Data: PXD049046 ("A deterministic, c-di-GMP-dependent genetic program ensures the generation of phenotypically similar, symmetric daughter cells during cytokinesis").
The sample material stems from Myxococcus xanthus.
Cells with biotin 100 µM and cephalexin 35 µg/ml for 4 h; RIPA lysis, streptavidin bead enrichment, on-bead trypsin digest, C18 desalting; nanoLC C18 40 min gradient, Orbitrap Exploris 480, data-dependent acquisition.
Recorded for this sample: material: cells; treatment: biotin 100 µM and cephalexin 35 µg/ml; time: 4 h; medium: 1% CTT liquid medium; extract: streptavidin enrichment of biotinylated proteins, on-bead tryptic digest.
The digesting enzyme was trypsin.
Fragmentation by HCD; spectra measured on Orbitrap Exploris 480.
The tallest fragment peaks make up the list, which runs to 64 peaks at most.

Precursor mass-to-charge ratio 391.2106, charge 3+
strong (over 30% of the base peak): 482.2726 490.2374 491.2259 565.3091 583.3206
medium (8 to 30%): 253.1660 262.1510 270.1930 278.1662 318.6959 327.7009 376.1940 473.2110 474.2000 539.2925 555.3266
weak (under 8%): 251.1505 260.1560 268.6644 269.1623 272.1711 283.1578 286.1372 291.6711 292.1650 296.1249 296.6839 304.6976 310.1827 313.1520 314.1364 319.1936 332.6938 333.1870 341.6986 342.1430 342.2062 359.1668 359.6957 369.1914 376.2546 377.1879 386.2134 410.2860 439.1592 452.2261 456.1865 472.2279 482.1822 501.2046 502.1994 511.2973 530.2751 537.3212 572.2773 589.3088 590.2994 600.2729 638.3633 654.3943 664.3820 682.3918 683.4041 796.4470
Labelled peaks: [(262.1510, "y2 +SR"), (376.1940, "y3 +N"), (490.2374, "y4 +N"), (589.3088, "y5 +V"), (270.1930, "b2 +LR"), (482.2726, "b4 +PD"), (583.3206, "b5 +T"), (292.1650, "b5 2+"), (682.3918, "b6 +V"), (341.6986, "b6 2+"), (359.1668, "y3-NH3"), (472.2279, "y4-H2O"), (473.2110, "y4-NH3"), (572.2773, "y5-NH3"), (253.1660, "b2-NH3"), (565.3091, "b5-H2O"), (283.1578, "b5-H2O 2+"), (664.3820, "b6-H2O"), (332.6938, "b6-H2O 2+"), (333.1870, "b6-NH3 2+"), (555.3266, "a5"), (654.3943, "a6"), (296.1249, "PDT-H2O internal"), (314.1364, "PDT internal"), (369.1914, "RPD internal")]
Best hit: LRPDTVNNSR, probability 0.99
Mods: none
Calculated monoisotopic mass: 1170.6105 Da
Precursor mass error: -0.5 ppm
Intensity explained: 70%
Bonds covered: 6 of 9
From protein: Signal recognition particle protein (ffh, Q1D2W0)
Residues: 395-404
Taxon: Myxococcus xanthus
Residues the ladder does not order: L1-R2, P3-D4, S9-R10